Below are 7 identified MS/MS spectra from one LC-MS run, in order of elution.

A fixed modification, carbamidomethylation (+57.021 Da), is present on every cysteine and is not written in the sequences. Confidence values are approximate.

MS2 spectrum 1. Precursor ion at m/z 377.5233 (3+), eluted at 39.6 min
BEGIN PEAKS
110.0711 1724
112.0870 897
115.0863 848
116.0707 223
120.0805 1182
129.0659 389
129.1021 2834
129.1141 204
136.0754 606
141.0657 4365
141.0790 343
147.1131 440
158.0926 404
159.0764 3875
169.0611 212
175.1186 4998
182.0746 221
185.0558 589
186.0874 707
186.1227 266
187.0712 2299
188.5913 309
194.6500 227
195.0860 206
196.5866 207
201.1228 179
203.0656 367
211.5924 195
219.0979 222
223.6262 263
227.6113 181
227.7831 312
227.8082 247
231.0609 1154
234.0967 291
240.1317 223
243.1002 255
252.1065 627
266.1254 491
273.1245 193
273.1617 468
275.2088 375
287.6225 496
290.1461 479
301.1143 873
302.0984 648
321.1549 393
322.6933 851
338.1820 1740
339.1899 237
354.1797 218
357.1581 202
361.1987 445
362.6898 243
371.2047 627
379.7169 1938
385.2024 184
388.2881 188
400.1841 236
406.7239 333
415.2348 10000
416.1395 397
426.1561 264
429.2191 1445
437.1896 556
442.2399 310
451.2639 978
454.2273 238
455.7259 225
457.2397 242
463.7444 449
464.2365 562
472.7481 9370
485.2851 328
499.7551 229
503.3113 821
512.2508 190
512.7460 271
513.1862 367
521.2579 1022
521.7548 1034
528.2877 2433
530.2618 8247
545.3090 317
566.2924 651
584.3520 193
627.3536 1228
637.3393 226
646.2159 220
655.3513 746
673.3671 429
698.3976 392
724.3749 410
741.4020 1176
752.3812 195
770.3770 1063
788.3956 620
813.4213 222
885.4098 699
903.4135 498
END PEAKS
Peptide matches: {"ADDANVVRDR": "99%"}
Modifications: none
Share of listed intensity explained: 63%
Measured neutral mass: 1129.548 Da
Stretches of unproven order: none
Matched peaks:
- immonium R-NH3, 112.09
- immonium R, 129.11
- y1-NH3, 158.09
- a2, 159.08
- b2-H2O, 169.06
- y1, 175.12
- int(AN), 186.09
- b2, 187.07
- int(DD-CO), 203.07
- y3 2+, 223.63
- int(DD), 231.06
- y4 2+, 273.16
- y2, 290.15
- int(DAN), 301.11
- b3, 302.10
- y5 2+, 322.69
- y6-NH3 2+, 371.20
- y6 2+, 379.72
- int(DANV), 400.18
- y7-NH3 2+, 406.72
- y7 2+, 415.23
- int(DDAN), 416.14
- y3-NH3, 429.22
- y8-H2O 2+, 463.74
- y8-NH3 2+, 464.24
- y8 2+, 472.75
- y9-H2O 2+, 521.26
- y9-NH3 2+, 521.75
- y4-NH3, 528.29
- y9 2+, 530.26
- y4, 545.31
- y5-NH3, 627.35
- y6-NH3, 741.40

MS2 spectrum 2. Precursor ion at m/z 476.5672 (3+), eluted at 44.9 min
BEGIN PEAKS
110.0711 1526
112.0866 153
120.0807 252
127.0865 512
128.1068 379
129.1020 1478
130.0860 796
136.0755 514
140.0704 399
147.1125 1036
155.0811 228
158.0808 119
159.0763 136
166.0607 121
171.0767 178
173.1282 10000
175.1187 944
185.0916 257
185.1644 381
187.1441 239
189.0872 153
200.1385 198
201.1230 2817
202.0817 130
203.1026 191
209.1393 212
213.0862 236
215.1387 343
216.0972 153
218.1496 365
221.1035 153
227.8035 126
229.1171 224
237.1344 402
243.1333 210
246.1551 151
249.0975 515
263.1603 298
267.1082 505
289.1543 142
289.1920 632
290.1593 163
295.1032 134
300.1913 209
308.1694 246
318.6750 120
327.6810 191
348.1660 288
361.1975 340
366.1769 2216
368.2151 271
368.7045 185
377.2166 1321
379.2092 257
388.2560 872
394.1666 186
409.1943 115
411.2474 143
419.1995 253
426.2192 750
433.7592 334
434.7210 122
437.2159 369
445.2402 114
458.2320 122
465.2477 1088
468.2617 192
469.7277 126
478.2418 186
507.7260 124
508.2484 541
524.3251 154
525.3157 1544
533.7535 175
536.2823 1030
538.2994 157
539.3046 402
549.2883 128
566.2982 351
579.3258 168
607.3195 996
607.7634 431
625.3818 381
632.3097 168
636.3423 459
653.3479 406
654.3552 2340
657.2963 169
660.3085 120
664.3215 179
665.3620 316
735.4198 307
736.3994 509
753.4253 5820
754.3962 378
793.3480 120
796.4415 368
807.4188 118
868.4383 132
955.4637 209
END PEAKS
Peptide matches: {"ETLESNTNLHNR": "90%"}
Modifications: none
Share of listed intensity explained: 11%
Measured neutral mass: 1426.680 Da
Stretches of unproven order: E1-E4, H10-N11
Matched peaks:
- immonium H, 110.07
- immonium R-NH3, 112.09
- y1, 175.12
- a2, 203.10
- b2-H2O, 213.09
- y3-NH3, 409.19
- y3, 426.22
- y7 2+, 434.72
- y8-NH3 2+, 469.73
- y8 2+, 478.24
- y9-H2O 2+, 533.75
- y4, 539.30
- y5, 653.35
- y6, 754.40
- y7, 868.44
- y8, 955.46
Likely interfering peptide: SIVEHVAAK, 2+, precursor 477.28. Ions: y1 147.11, b2 201.12, y2 218.15, b3 300.19, y4 388.26, y5 525.32, y6 654.36, b6 665.36, b7 736.40, y7 753.43

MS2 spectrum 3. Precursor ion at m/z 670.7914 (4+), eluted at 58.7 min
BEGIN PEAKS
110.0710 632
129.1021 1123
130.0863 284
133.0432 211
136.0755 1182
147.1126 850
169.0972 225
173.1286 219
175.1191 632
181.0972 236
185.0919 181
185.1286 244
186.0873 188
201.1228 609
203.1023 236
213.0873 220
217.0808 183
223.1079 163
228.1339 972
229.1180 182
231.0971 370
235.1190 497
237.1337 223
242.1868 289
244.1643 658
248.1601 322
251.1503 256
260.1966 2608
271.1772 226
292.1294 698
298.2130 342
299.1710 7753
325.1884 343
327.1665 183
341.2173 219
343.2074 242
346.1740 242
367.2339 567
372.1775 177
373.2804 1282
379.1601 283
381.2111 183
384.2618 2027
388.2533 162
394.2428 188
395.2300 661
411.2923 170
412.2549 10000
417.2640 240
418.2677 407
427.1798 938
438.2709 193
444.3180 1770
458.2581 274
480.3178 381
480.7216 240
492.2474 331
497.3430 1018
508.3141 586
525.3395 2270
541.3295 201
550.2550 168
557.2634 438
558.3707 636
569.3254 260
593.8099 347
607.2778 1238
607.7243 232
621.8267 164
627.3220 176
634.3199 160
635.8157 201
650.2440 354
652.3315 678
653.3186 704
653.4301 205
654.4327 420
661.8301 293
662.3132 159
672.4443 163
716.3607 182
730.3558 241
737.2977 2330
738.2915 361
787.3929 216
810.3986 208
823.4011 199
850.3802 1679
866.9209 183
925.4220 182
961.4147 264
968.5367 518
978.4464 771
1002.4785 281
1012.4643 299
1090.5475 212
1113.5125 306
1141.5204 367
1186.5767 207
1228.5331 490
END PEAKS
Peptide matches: {"TEEDETSEDANCLALSGHDKTETK": "90%"}
Modifications: only the fixed ones
Share of listed intensity explained: 8%
Measured neutral mass: 2679.136 Da
Stretches of unproven order: T1-E2, E3-A10, C12-L13, A14-L15, S16-E22
Matched peaks:
- immonium H, 110.07
- y1-H2O, 129.10
- y1-NH3, 130.09
- immonium C(cam), 133.04
- y1, 147.11
- a2, 203.10
- b2-H2O, 213.09
- b2, 231.10
- y2, 248.16
- y11 2+, 593.81
- y13 2+, 730.36
- y14 2+, 787.39
- y9, 1002.48

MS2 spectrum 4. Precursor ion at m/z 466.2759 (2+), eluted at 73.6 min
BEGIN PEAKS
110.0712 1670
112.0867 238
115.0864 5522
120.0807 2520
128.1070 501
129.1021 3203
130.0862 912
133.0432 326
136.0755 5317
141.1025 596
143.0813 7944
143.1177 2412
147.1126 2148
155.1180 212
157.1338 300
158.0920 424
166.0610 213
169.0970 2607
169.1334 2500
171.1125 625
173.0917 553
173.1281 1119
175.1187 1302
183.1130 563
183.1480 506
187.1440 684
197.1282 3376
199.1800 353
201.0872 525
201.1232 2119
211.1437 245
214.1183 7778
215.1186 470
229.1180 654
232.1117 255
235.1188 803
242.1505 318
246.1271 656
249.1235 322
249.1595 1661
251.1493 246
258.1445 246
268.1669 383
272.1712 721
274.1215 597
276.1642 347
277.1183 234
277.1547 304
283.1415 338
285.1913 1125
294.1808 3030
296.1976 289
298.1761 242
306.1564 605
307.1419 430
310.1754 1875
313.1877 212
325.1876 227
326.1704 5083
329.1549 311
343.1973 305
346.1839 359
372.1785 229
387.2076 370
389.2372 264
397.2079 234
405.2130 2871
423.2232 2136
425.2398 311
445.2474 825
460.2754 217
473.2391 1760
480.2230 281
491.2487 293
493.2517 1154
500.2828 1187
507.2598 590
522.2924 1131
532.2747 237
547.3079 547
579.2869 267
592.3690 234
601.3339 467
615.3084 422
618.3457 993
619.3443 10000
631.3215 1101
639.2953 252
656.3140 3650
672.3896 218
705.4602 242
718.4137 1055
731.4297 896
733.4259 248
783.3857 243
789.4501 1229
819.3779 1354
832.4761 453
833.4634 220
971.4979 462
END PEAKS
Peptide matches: {"VTLASALEK": "90%"}
Modifications: none
Share of listed intensity explained: 12%
Measured neutral mass: 930.537 Da
Stretches of unproven order: L7-E8
Matched peaks:
- y1-H2O, 129.10
- y1-NH3, 130.09
- y1, 147.11
- a2, 173.13
- b2-H2O, 183.11
- b2, 201.12
- y2-H2O, 258.14
- b3-H2O, 296.20
- y3, 389.24
- y4, 460.28
- y5, 547.31
- y6, 618.35
- y7, 731.43
- y8, 832.48
Likely interfering peptide: LYYFNGR, 2+, precursor 466.73. Ions: y1 175.12, b2 277.15, y3 346.18, y4 493.25, y5 656.31, y6 819.38

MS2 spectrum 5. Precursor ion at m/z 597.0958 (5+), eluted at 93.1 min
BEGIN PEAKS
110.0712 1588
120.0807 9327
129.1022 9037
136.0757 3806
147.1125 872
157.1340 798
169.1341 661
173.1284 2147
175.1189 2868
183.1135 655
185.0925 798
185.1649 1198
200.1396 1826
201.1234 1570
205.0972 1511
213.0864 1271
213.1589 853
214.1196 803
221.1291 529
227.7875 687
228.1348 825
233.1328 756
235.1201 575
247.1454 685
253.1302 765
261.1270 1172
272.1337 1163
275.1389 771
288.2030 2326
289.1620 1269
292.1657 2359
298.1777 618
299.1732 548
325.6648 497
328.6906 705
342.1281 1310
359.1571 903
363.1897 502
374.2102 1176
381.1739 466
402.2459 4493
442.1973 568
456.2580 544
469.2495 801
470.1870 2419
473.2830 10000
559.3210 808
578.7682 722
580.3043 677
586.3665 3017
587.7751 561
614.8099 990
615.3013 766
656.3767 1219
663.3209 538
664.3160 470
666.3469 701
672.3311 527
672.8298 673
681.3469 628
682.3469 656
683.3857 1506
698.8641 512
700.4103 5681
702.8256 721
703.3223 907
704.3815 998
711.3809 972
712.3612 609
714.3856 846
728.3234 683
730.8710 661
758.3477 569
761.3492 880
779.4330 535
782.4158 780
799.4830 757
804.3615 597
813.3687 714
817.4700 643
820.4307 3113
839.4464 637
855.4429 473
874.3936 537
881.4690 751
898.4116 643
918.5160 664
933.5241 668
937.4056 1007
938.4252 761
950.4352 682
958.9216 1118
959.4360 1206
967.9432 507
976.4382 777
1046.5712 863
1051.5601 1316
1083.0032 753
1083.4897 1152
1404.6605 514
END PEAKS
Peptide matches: {"YKPDEQPSLMPHHDASTFTVNIALNR": "90%"}
Modifications: none
Share of listed intensity explained: 51%
Measured neutral mass: 2980.443 Da
Stretches of unproven order: Y1-K2, P3-Q6, P7-T17, F18-T19
Matched peaks:
- immonium H, 110.07
- immonium F, 120.08
- immonium Y, 136.08
- int(SL-CO), 173.13
- y1, 175.12
- int(SL-H2O), 183.11
- int(PS), 185.09
- int(NI-CO), 200.14
- int(SL), 201.12
- int(PD), 213.09
- int(VN), 214.12
- int(NI), 228.13
- int(PH), 235.12
- y2-NH3, 272.13
- b2-NH3, 275.14
- y2, 289.16
- b2, 292.17
- int(PSL), 298.18
- int(NIA), 299.17
- int(PDE), 342.13
- b6 2+, 381.17
- y3, 402.25
- y4-NH3, 456.26
- int(PDEQ), 470.19
- y4, 473.28
- y5, 586.37
- y6-NH3, 683.39
- y6, 700.41
- b6, 761.35
- y7, 799.48
- b17 2+, 967.94
- b19-NH3 2+, 1083.49

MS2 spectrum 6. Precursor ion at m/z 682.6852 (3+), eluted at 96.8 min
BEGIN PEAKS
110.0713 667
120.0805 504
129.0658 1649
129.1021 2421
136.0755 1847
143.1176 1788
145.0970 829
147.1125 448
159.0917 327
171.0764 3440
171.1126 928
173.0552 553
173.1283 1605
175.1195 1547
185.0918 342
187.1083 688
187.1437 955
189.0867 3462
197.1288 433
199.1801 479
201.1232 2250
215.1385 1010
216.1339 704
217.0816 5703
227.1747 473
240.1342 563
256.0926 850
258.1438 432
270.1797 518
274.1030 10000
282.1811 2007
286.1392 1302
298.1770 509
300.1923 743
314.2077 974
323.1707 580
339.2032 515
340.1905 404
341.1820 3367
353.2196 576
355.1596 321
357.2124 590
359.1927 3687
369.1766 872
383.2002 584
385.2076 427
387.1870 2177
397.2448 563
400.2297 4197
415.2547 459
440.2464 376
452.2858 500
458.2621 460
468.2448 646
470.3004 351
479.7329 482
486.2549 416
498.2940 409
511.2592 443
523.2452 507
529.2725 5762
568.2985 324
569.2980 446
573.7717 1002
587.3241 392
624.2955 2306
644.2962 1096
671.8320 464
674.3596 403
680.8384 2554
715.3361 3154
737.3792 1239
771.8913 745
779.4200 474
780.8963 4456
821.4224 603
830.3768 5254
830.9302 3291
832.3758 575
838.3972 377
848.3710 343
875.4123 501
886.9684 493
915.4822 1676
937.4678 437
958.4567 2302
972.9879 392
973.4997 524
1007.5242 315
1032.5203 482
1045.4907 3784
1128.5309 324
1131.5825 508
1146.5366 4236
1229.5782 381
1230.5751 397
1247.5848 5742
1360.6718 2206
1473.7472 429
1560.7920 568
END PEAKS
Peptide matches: {"TDGLVSLLTTSKDADEPQR": "99%"}
Modifications: none
Share of listed intensity explained: 74%
Measured neutral mass: 2045.034 Da
Stretches of unproven order: K12-D13, P17-Q18
Matched peaks:
- int(GL-CO), 143.12
- int(GL), 171.11
- int(DG), 173.06
- int(SL-CO), 173.13
- y1, 175.12
- int(VS), 187.11
- int(LT-CO), 187.14
- a2, 189.09
- int(LT-H2O), 197.13
- int(LL-CO), 199.18
- int(SL), 201.12
- int(LT), 215.14
- int(SK), 216.13
- b2, 217.08
- int(LL), 227.17
- b3-H2O, 256.09
- int(GLV), 270.18
- b3, 274.10
- int(LVS-H2O), 282.18
- int(DGL), 286.14
- int(LVS), 300.19
- int(SLL), 314.21
- int(EPQ), 355.16
- int(GLVS), 357.21
- a4, 359.19
- b4-H2O, 369.18
- y3-NH3, 383.20
- int(DGLV), 385.21
- b4, 387.19
- y3, 400.23
- int(SLLT), 415.25
- a5, 458.26
- b5-H2O, 468.24
- y8 2+, 479.73
- b5, 486.25
- y4-H2O, 511.26
- y9 2+, 523.25
- y4, 529.27
- y10 2+, 573.77
- y11 2+, 624.30
- y5, 644.30
- y12-H2O 2+, 671.83
- y12 2+, 680.84
- y6, 715.34
- y13 2+, 737.38
- y14-H2O 2+, 771.89
- y14 2+, 780.90
- y15-H2O 2+, 821.42
- y16 2+, 886.97
- y17 2+, 915.48
- y8, 958.46
- y18 2+, 972.99
- y9, 1045.49
- y10-H2O, 1128.53
- y10, 1146.54
- y11-H2O, 1229.58
- y11-H2O 13C, 1230.58
- y11, 1247.58
- y12, 1360.67
- y13, 1473.75
- y14, 1560.79

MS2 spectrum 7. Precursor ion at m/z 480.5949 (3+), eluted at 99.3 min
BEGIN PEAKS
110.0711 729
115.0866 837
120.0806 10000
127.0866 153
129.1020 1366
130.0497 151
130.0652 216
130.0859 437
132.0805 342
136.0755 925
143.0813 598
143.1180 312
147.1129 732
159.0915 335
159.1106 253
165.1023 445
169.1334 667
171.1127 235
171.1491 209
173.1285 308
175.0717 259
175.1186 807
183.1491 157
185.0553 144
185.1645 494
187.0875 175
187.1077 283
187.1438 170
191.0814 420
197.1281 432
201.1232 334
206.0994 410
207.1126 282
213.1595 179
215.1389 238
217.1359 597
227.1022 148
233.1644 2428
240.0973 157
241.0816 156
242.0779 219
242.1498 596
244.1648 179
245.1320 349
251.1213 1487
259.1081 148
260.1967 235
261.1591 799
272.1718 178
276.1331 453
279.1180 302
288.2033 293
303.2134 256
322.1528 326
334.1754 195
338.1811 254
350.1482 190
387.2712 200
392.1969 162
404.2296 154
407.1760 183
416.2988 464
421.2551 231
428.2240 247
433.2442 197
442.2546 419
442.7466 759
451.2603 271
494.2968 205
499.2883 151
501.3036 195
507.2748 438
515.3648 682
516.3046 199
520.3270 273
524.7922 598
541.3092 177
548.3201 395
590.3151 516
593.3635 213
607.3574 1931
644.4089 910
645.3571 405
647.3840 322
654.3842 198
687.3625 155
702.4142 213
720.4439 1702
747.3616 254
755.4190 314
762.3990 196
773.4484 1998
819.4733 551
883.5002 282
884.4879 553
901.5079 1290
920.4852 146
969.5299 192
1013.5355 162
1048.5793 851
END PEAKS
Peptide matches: {"FLMFQEEVLRK": "99%"}
Modifications: none
Share of listed intensity explained: 55%
Measured neutral mass: 1438.763 Da
Stretches of unproven order: F1-L2
Matched peaks:
- immonium F, 120.08
- y1-H2O, 129.10
- y1-NH3, 130.09
- y1, 147.11
- int(VL-CO), 185.16
- int(VL), 213.16
- int(LM-CO), 217.14
- a2, 233.16
- int(LM), 245.13
- int(MF-CO), 251.12
- b2, 261.16
- int(FQ), 276.13
- int(MF), 279.12
- y2, 303.21
- b3, 392.20
- int(MFQ), 407.18
- y3, 416.30
- y7-H2O 2+, 442.25
- y7-NH3 2+, 442.75
- y7 2+, 451.26
- y4, 515.36
- y8 2+, 524.79
- y9 2+, 590.32
- y5, 644.41
- y6, 773.45
- y7-H2O, 883.50
- y7-NH3, 884.49
- y7, 901.51
- y8, 1048.58

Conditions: The sample originates from Mus musculus. For digestion, trypsin was used. Spectra were acquired by HCD fragmentation; the instrument was Orbitrap Exploris 480.